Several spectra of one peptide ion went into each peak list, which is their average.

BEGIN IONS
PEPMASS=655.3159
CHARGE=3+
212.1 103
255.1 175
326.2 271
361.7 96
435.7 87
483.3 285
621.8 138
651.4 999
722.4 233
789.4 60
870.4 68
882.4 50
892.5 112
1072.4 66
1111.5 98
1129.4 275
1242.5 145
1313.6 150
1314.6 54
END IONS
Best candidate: MDGWGGPEELGLAPAPNPR - 90%
Formula: C86H130N24O27S
Calculated monoisotopic mass: 1962.9258 Da
Share of listed intensity explained: 89%
Backbone bonds with an ion: 5 of 18
Fragment matches: 255.1 y2-NH3; 326.2 y6++; 361.7 y7++; 483.3 y4; 621.8 b12++; 651.4 y6; 722.4 y7; 892.5 y9; 1072.4 b10; 1111.5 b11-H2O; 1129.4 b11; 1242.5 b12; 1313.6 b13; 1314.6 b13 13C

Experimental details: Organism of origin: Rattus norvegicus. The fragmentation method was CID. The fragment scans are low resolution (about ±0.5 m/z).